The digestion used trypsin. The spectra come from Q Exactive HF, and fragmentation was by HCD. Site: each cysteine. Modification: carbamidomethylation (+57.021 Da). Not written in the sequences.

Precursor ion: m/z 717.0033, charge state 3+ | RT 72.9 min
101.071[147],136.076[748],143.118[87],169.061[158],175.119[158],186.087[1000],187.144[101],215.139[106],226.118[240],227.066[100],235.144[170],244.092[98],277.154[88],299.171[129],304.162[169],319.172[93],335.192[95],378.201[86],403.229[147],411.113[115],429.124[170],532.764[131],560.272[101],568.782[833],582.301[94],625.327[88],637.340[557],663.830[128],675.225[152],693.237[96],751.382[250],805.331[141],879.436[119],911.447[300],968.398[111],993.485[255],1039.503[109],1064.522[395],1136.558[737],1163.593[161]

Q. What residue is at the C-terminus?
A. Arginine [R].

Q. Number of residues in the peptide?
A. It contains 18 residues.

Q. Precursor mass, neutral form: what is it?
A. That works out to 2147.988 Da: (m/z − 1.00728) × 3.

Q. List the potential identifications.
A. QDDSYTLYVANQNPHVER
Confidence: 99%

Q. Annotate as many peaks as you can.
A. 101.071 = a1; 136.076 = imm. Y; 175.119 = y1; 186.087 = AN internal; 187.144 = TL-CO internal; 215.139 = TL internal; 227.066 = b2-NH3; 244.092 = b2; 277.154 = LY internal; 304.162 = y2; 319.172 = y5^2; 378.201 = YTL internal; 403.229 = y3; 429.124 = b4-NH3; 532.764 = y9^2; 582.301 = y10^2; 637.340 = y5; 663.830 = y11^2; 693.237 = b6-NH3; 751.382 = y6; 805.331 = b7-H2O; 879.436 = y7; 968.398 = b8-H2O; 993.485 = y8; 1064.522 = y9; 1163.593 = y10

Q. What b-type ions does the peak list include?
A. b2.

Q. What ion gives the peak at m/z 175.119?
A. What appears at m/z 175.119 is y1, namely the last residue (R), charge 1+.

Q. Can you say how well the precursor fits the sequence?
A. The theoretical value, m/z 717.0030, yields a relative error of +0.4 ppm.

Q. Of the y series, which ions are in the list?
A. y1, y2, y3, y5, y6, y7, y8, y9, y10 and y11.